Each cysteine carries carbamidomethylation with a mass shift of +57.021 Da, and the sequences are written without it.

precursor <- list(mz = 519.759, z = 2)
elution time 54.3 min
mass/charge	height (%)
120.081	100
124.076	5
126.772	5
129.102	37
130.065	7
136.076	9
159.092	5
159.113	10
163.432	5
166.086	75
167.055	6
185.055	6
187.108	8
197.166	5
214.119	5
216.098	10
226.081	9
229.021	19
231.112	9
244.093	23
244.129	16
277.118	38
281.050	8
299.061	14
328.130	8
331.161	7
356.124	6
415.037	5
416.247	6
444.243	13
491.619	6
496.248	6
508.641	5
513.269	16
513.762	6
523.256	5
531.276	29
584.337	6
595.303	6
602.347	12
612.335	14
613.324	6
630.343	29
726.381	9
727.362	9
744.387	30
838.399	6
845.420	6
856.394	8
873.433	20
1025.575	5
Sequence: KDSLSVNEF
Probability correct: 99%
Molecular formula: C45H71N11O17; Organism: Homo sapiens; Neutral mass: 1037.503 Da; Residues the ladder does not order: K1-D2
Identified fragments:
166.086: y1
244.129: b2
331.161: b3
444.243: b4
531.276: b5
630.343: b6
744.387: b7
873.433: b8
277.118: y2-H2O
513.269: b5-H2O
612.335: b6-H2O
613.324: b6-NH3
726.381: b7-H2O
727.362: b7-NH3
416.247: a4
602.347: a6
159.113: internal-SV-CO
187.108: internal-SV
214.119: internal-VN
216.098: internal-NE-CO
226.081: internal-NE-H2O
244.093: internal-NE
120.081: imm(F)

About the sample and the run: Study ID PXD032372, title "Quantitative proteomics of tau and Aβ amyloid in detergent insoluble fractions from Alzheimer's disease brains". Sample from Homo sapiens. Conditions of this sample: material: frontal cortex; clinical group: Alzheimer's disease. The peptides come from proteins digested with Lys-N. Instrument: Orbitrap Eclipse; fragmentation: HCD.